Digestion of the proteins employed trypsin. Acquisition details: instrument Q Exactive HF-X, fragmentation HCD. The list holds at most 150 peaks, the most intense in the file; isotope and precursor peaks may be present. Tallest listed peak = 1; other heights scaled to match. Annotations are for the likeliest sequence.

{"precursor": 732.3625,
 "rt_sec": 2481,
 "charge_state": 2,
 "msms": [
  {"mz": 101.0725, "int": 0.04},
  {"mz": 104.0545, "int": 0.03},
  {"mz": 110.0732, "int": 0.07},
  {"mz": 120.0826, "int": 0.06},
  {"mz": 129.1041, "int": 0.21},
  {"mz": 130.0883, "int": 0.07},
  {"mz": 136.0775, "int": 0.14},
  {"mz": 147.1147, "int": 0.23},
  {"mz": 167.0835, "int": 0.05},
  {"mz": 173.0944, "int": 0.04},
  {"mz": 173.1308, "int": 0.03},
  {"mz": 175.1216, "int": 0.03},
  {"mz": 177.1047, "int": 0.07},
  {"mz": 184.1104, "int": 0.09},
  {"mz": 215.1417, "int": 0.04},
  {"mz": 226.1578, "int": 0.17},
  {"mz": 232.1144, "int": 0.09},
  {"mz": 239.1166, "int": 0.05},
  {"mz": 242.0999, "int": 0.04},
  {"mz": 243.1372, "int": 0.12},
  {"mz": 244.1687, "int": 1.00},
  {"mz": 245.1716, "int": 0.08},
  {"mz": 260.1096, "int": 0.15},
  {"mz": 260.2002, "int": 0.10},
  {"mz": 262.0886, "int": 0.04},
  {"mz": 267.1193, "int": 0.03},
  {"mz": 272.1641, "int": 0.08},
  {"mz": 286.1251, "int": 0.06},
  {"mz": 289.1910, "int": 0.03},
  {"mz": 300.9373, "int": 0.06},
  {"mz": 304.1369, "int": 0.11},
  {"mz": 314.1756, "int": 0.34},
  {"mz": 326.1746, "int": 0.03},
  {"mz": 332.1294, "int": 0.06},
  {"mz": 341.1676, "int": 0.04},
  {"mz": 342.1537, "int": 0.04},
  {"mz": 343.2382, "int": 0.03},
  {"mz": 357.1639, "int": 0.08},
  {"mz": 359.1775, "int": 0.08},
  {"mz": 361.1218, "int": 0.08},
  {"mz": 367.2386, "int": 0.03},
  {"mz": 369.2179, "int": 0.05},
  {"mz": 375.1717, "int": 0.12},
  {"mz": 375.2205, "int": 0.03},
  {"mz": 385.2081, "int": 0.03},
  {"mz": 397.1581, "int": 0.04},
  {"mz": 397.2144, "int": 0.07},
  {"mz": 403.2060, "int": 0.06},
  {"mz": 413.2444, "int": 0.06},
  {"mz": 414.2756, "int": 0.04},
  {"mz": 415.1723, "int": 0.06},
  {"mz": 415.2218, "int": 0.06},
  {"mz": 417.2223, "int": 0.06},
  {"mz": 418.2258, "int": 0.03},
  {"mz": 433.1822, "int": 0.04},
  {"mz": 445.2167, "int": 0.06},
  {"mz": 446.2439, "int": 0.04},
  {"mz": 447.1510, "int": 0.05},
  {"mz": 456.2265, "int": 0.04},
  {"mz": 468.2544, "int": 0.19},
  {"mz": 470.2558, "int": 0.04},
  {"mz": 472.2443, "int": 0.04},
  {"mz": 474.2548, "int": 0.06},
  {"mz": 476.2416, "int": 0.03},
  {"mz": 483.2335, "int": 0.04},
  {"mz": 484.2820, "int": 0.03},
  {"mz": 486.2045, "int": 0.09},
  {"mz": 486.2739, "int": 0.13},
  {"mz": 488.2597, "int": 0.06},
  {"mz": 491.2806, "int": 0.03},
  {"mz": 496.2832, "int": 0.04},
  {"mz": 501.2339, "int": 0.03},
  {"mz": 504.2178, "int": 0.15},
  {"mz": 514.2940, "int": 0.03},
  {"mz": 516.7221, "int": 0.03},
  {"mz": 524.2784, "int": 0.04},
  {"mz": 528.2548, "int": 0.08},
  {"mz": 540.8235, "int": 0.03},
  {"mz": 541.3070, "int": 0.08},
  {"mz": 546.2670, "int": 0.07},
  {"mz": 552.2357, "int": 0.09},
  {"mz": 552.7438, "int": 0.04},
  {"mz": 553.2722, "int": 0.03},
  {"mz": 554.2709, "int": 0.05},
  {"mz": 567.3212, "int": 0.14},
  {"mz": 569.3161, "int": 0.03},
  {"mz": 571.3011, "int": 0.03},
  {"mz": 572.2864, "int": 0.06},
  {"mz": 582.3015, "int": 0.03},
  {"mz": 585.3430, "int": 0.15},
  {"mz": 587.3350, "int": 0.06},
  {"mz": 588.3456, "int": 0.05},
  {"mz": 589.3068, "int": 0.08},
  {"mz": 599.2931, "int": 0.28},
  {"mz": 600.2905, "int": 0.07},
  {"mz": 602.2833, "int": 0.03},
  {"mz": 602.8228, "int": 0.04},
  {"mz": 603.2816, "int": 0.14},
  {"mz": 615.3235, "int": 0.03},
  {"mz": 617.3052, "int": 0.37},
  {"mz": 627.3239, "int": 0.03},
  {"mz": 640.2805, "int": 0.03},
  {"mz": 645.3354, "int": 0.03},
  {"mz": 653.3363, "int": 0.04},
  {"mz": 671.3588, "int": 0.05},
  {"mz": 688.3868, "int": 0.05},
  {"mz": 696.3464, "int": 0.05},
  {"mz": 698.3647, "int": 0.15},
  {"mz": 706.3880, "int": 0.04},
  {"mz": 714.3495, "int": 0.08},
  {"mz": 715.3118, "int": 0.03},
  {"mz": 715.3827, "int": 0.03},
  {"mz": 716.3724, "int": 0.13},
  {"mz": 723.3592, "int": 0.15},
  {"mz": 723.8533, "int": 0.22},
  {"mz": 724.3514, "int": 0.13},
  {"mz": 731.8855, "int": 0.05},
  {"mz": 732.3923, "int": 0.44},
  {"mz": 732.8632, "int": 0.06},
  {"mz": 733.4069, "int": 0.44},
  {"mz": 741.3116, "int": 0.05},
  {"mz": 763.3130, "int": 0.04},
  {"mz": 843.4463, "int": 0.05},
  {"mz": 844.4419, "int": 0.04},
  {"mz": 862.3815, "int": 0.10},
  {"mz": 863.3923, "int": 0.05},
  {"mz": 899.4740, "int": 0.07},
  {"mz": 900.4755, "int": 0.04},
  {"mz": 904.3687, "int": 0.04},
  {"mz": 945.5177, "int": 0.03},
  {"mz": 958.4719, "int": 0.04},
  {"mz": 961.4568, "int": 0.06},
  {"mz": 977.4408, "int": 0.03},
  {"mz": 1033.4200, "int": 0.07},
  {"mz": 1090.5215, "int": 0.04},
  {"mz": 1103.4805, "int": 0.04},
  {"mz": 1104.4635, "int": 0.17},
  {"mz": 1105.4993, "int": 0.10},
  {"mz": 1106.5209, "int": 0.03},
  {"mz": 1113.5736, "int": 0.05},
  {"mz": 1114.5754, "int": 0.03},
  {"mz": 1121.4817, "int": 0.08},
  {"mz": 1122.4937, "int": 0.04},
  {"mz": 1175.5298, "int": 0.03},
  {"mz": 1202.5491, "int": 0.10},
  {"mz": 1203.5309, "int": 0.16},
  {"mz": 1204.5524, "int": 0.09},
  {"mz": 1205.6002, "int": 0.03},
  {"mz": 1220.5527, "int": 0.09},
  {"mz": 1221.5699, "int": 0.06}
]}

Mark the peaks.
- 244.1687: y(2)
- 147.1147: y(1)
- 723.8533: parent-NH3++
- 129.1041: y(1)-H2O
- 226.1578: y(2)-H2O
- 1104.4635: b(9)-NH3
- 1203.5309: b(10)-NH3
- 723.3592: parent-H2O++
- 260.1096: b(2)
- 136.0775: imm Y
- 724.3514: parent-NH3++ 13C
- 1202.5491: b(10)-H2O
- 1220.5527: b(10)
- 232.1144: a(2)
- 552.2357: b(9)-H2O++
- 359.1775: b(3)
- 1121.4817: b(9)
- 245.1716: y(2) 13C
- 130.0883: y(1)-NH3
- 397.2144: internal EAVP
- 1033.4200: b(8)-NH3
- 110.0732: imm H
- 120.0826: imm F
- 843.4463: y(7)
- 741.3116: b(6)-NH3
- 1103.4805: b(9)-H2O
- 242.0999: b(2)-H2O
- 904.3687: b(7)-NH3
- 1122.4937: b(9) 13C
- 706.3880: y(6)
- 958.4719: y(8)
- 342.1537: b(3)-NH3
- 414.2756: y(4)
- 844.4419: y(7) 13C
- 101.0725: a(1)
- 341.1676: b(3)-H2O
- 104.0545: imm M
- 343.2382: y(3)
- 553.2722: y(9)++
- 516.7221: b(8)-H2O++

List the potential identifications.
QMVFDHYEAVPK
Match probability: 0.99

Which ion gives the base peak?
m/z 244.1687, ion y(2), the last 2 residues (PK), charge 1+.

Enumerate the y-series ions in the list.
y1, y2, y3, y4, y6, y7, y8 and y9.